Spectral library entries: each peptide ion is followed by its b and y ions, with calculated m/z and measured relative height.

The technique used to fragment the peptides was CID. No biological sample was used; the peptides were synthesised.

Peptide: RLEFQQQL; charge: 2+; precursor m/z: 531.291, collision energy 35
260.160 → 8 "y2"
270.192 → 4 "b2"
337.685 → 7 "b5^2"
388.219 → 9 "y3"
399.235 → 16 "b3"
401.714 → 18 "b6^2"
465.743 → 100 "b7^2"
516.278 → 4 "y4"
546.303 → 14 "b4"
663.346 → 7 "y5"
674.362 → 35 "b5"
792.389 → 2 "y6"
802.421 → 25 "b6"
930.479 → 7 "b7"

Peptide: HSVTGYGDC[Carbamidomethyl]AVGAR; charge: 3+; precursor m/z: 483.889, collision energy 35
175.119 → 6 "y1"
201.627 → 2 "y4^2"
237.145 → 1 "y5^2"
246.156 → 8 "y2"
303.178 → 93 "y3"
317.160 → 12 "y6^2"
323.153 → 9 "b6^2"
324.167 → 2 "b3"
351.664 → 5 "b7^2"
374.674 → 8 "y7^2"
402.246 → 52 "y4"
403.185 → 24 "y8^2"
409.177 → 13 "b8^2"
425.214 → 5 "b4"
473.283 → 30 "y5"
489.193 → 1 "b9^2"
524.711 → 56 "b10^2"
574.245 → 100 "b11^2"
602.756 → 17 "b12^2"
633.314 → 14 "y6"
638.275 → 19 "b13^2"
645.299 → 19 "b6"
702.321 → 7 "b7"
748.341 → 3 "y7"
805.362 → 4 "y8"
817.348 → 6 "b8"
977.378 → 2 "b9"
1048.415 → 8 "b10"

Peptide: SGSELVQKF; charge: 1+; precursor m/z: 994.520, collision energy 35
294.181 → 6 "y2"
361.135 → 11 "b4"
422.240 → 30 "y3"
474.219 → 48 "b5"
521.308 → 43 "y4"
573.288 → 100 "b6"
634.392 → 38 "y5"
701.346 → 95 "b7"
763.435 → 7 "y6"
829.441 → 71 "b8"
850.467 → 16 "y7"
907.488 → 2 "y8"

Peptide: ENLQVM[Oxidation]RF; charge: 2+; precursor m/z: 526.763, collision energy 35
166.086 → 15 "y1"
244.093 → 8 "b2"
322.187 → 46 "y2"
348.679 → 4 "y5^2"
357.177 → 8 "b3"
405.221 → 19 "y6^2"
444.224 → 100 "b7^2"
462.242 → 4 "y7^2"
469.223 → 88 "y3"
485.235 → 8 "b4"
568.291 → 69 "y4"
584.304 → 4 "b5"
696.350 → 35 "y5"
731.339 → 19 "b6"
809.434 → 12 "y6"
887.440 → 8 "b7"

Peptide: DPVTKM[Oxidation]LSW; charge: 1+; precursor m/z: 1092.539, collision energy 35
413.203 → 5 "b4"
541.298 → 6 "b5"
680.344 → 5 "y5"
688.333 → 7 "b6"
781.391 → 17 "y6"
801.417 → 22 "b7"
880.460 → 4 "y7"
888.450 → 27 "b8"
977.512 → 100 "y8"

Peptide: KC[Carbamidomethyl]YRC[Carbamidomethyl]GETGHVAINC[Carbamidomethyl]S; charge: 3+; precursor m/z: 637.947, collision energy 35
266.081 → 10 "y2"
380.123 → 10 "y3"
477.700 → 3 "b7^2"
493.208 → 4 "y4"
528.224 → 3 "b8^2"
544.245 → 9 "y10^2"
556.734 → 2 "b9^2"
564.245 → 7 "y5"
572.756 → 24 "y11^2"
608.297 → 5 "b4"
625.264 → 14 "b10^2"
652.772 → 1 "y12^2"
663.313 → 3 "y6"
674.798 → 41 "b11^2"
710.316 → 53 "b12^2"
730.822 → 1 "y13^2"
766.858 → 94 "b13^2"
768.328 → 2 "b5"
800.372 → 1 "y7"
812.354 → 11 "y14^2"
823.880 → 100 "b14^2"
825.349 → 32 "b6"
857.393 → 1 "y8"
892.369 → 40 "y15^2"
903.895 → 15 "b15^2"
958.441 → 1 "y9"

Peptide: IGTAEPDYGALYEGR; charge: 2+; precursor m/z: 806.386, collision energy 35
361.183 → 2 "y3"
383.198 → 1 "y7^2"
472.240 → 10 "b5"
524.246 → 7 "y4"
570.770 → 6 "y10^2"
637.330 → 5 "y5"
684.320 → 3 "b7"
708.367 → 2 "y6"
721.333 → 2 "y13^2"
749.844 → 2 "y14^2"
765.389 → 10 "y7"
847.383 → 2 "b8"
928.452 → 8 "y8"
975.442 → 2 "b10"
1043.479 → 2 "y9"
1088.526 → 3 "b11"
1140.532 → 100 "y10"
1251.589 → 2 "b12"
1269.575 → 9 "y11"
1340.612 → 2 "y12"
1380.632 → 1 "b13"

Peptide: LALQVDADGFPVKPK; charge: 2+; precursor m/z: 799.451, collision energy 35
244.166 → 12 "y2"
298.213 → 5 "b3"
372.261 → 14 "y3"
426.271 → 11 "b4"
471.329 → 2 "y4"
525.340 → 11 "b5"
568.382 → 89 "y5"
586.819 → 3 "y11^2"
640.366 → 14 "b6"
650.848 → 23 "y12^2"
707.390 → 75 "y13^2"
711.404 → 6 "b7"
715.450 → 12 "y6"
742.909 → 19 "y14^2"
772.472 → 86 "y7"
826.430 → 26 "b8"
883.452 → 6 "b9"
887.499 → 30 "y8"
958.536 → 45 "y9"
1030.520 → 55 "b10"
1073.563 → 100 "y10"
1127.573 → 2 "b11"
1172.631 → 76 "y11"
1226.642 → 19 "b12"
1300.690 → 13 "y12"
1354.737 → 16 "b13"
1413.774 → 4 "y13"

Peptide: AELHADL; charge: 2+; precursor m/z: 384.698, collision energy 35
132.102 → 15 "y1"
201.087 → 45 "b2"
226.119 → 2 "b4^2"
247.129 → 4 "y2"
314.171 → 3 "b3"
318.166 → 6 "y3"
319.151 → 12 "b6^2"
349.179 → 2 "y6^2"
451.230 → 6 "b4"
455.225 → 7 "y4"
522.267 → 6 "b5"
568.309 → 100 "y5"
637.294 → 48 "b6"
697.352 → 6 "y6"

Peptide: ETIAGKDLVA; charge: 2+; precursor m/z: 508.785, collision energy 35
189.123 → 6 "y2"
231.098 → 4 "b2"
344.182 → 5 "b3"
393.740 → 18 "y8^2"
415.219 → 13 "b4"
444.263 → 3 "y9^2"
464.261 → 100 "b9^2"
472.240 → 4 "b5"
545.329 → 4 "y5"
600.335 → 2 "b6"
602.351 → 27 "y6"
673.388 → 19 "y7"
786.472 → 8 "y8"
828.446 → 20 "b8"
927.515 → 5 "b9"

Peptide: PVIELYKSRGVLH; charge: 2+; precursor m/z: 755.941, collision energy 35
269.161 → 20 "y2"
310.213 → 12 "b3"
398.743 → 2 "y7^2"
425.251 → 12 "y4"
439.255 → 31 "b4"
536.817 → 14 "y9^2"
543.819 → 4 "b9^2"
552.339 → 27 "b5"
572.330 → 4 "b10^2"
581.352 → 20 "y5"
601.338 → 14 "y10^2"
621.864 → 20 "b11^2"
657.880 → 73 "y11^2"
668.384 → 67 "y6"
678.406 → 73 "b12^2"
707.414 → 16 "y12^2"
715.403 → 29 "b6"
796.479 → 37 "y7"
843.497 → 10 "b7"
930.529 → 6 "b8"
959.542 → 59 "y8"
1072.626 → 31 "y9"
1086.631 → 22 "b9"
1143.652 → 4 "b10"
1201.669 → 18 "y10"
1242.720 → 67 "b11"
1314.753 → 6 "y11"
1355.805 → 100 "b12"

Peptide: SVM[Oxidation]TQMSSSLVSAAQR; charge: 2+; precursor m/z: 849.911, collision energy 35
303.178 → 3 "y2"
374.215 → 35 "y3"
445.252 → 15 "y4"
459.754 → 3 "y9^2"
532.284 → 58 "y5"
631.352 → 27 "y6"
632.819 → 15 "y12^2"
694.290 → 10 "b6"
744.436 → 10 "y7"
756.861 → 23 "y14^2"
781.322 → 8 "b7"
806.395 → 10 "y15^2"
831.468 → 100 "y8"
868.354 → 2 "b8"
918.500 → 10 "y9"
955.386 → 3 "b9"
1005.532 → 21 "y10"
1068.470 → 10 "b10"
1136.573 → 5 "y11"
1167.538 → 26 "b11"
1254.570 → 10 "b12"
1264.631 → 2 "y12"
1325.608 → 10 "b13"
1365.679 → 3 "y13"
1396.645 → 5 "b14"
1512.714 → 3 "y14"
1524.703 → 5 "b15"

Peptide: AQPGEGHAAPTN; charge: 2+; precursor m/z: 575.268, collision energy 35
200.103 → 9 "b2"
331.161 → 19 "y3"
402.198 → 2 "y4"
475.720 → 100 "y10^2"
483.220 → 1 "b5"
509.241 → 4 "b11^2"
667.316 → 3 "y7"
748.337 → 1 "b8"
819.374 → 28 "b9"
950.433 → 59 "y10"

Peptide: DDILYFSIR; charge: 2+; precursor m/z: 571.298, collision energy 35
175.119 → 7 "y1"
231.061 → 6 "b2"
288.203 → 23 "y2"
343.187 → 1 "y5^2"
344.145 → 33 "b3"
375.235 → 26 "y3"
399.729 → 4 "y6^2"
456.271 → 18 "y7^2"
457.229 → 57 "b4"
513.785 → 9 "y8^2"
522.303 → 55 "y4"
620.293 → 35 "b5"
685.367 → 100 "y5"
767.361 → 17 "b6"
798.451 → 55 "y6"
854.393 → 24 "b7"
911.535 → 12 "y7"
967.477 → 12 "b8"